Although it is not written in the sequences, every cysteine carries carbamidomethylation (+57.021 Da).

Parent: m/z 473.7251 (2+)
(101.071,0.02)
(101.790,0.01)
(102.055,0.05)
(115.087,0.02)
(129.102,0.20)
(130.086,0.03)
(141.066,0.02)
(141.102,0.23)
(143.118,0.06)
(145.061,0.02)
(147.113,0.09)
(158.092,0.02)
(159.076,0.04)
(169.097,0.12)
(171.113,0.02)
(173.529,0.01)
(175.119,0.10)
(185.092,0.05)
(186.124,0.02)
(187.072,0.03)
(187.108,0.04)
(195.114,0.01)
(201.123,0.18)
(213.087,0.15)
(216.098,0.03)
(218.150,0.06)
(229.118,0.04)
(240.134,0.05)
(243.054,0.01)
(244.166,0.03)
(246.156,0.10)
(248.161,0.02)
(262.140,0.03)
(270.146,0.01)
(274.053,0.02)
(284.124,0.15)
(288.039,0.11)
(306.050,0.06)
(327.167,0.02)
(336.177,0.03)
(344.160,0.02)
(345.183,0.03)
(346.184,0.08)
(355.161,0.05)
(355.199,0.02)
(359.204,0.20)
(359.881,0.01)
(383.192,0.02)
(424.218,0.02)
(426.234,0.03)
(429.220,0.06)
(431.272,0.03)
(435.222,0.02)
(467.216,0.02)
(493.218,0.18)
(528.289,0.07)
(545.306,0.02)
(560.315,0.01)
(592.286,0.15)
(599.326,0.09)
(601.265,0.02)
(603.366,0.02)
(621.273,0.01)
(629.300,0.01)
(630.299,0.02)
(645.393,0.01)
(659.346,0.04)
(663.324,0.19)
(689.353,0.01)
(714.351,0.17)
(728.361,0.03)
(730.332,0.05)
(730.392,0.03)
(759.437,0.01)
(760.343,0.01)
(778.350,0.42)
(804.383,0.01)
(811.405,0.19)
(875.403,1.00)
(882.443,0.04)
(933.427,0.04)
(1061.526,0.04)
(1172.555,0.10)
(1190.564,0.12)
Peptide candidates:
- APDAVM[Oxidation]GNR (99%)
Molecular formula: C37H63N13O14S; Calculated monoisotopic mass: 945.4338 Da; Mass error: +1.9 ppm; Bonds covered: 7 of 8; Residues the ladder does not order: G7-N8
Peak labels:
* 175.119 = y1
* 346.184 = y3
* 493.218 = y4
* 592.286 = y5
* 663.324 = y6
* 778.350 = y7
* 875.403 = y8
* 169.097 = b2
* 284.124 = b3
* 355.161 = b4
* 601.265 = b6
* 158.092 = y1-17
* 429.220 = y4-64
* 528.289 = y5-64
* 599.326 = y6-64
* 714.351 = y7-64
* 760.343 = y7-18
* 811.405 = y8-64
* 141.102 = a2
* 327.167 = a4
* 143.118 = int(AV-28)
* 159.076 = int(DA-28)
* 171.113 = int(AV)
* 185.092 = int(PD-28)
* 187.072 = int(DA)
* 213.087 = int(PD)
* 383.192 = int(PDAV)

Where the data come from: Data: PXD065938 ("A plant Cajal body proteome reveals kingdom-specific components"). The origin of the sample is Nicotiana benthamiana. Sample details: material: leaf nuclear fractions and isolated Cajal bodies; extract: fluorescence-activated sorted nuclei and particles, crosslink reversed; method: label-free, Orbitrap Exploris 480, top20 HCD; pooled peak list. For digestion, trypsin was used. These are deconvoluted peaks, so an ion of higher charge, the precursor included, can appear at its 1+ m/z.